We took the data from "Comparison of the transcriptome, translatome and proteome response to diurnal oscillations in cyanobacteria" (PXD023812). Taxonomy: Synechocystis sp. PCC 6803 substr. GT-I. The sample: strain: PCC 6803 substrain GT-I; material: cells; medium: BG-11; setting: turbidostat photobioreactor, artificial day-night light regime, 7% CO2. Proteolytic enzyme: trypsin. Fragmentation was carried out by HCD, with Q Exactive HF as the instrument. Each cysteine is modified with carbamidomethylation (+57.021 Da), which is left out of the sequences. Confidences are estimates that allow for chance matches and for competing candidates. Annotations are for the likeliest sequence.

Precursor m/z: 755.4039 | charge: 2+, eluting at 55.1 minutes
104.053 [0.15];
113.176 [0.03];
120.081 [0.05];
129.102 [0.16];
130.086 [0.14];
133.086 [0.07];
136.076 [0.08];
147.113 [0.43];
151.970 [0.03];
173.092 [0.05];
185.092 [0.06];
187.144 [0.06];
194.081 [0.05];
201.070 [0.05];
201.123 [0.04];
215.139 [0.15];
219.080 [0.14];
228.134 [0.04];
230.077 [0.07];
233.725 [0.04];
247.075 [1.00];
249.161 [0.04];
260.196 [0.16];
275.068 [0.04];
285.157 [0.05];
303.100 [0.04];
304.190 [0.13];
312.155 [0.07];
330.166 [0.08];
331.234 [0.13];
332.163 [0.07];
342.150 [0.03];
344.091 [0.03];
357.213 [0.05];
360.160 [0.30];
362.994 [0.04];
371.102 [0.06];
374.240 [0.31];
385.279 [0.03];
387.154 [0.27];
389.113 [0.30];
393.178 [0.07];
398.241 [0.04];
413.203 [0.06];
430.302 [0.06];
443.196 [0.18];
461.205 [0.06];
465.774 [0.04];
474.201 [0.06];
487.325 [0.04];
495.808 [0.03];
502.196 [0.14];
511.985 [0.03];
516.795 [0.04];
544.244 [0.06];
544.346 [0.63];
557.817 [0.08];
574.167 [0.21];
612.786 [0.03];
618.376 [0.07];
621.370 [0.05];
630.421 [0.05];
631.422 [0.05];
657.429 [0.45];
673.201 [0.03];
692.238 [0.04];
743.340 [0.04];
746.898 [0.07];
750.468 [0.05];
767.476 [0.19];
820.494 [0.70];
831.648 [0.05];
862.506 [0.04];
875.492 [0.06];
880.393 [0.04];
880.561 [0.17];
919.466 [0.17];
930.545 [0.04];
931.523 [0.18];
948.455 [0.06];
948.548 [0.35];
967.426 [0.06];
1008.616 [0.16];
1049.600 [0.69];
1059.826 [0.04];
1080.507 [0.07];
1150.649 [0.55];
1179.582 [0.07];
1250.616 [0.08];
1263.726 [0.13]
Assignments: y1 +K 147.113, y2 +L 260.196, y3 +N 374.240, y4 +L 487.325, y5 +G 544.346, y6 +L 657.429, y7 +Y 820.494, y8 +Q 948.548, y9 +T 1049.600, y10 +T 1150.649, y11 +L 1263.726, b2 +MD 247.075, b3 +L 360.160, b4 +T 461.205, b11 1250.616, y1-H2O 129.102, y1-NH3 130.086, y3-NH3 357.213, y8-NH3 931.523, y9-NH3 2+ 516.795, b3-H2O 342.150, b4-H2O 443.196, b5-H2O 544.244, b8-H2O 948.455, a2 219.080, a3 332.163, parent-NH3 2+ 746.898, internal-LT-CO 187.144, internal-LT 215.139, internal-LN 228.134, internal-GLN 285.157, internal-DLT-H2O 312.155, internal-DLT 330.166, internal-TQY 393.178, internal-LGLN 398.241, M immonium 104.053, Y immonium 136.076
Sequences that fit:
* MDLTTQYLGLNLK (99%)
Chemical formula: C67H112N16O21S
Theoretical neutral mass: 1508.7909 Da
Precursor error: +1.6 ppm
Share of listed intensity explained: 67%
Source protein: Sll0744 protein (sll0744, Q55989)
Location: 1-13
Taxon: Synechocystis sp.
Neutral mass: 1508.793 Da
Residues the ladder does not order: M1-D2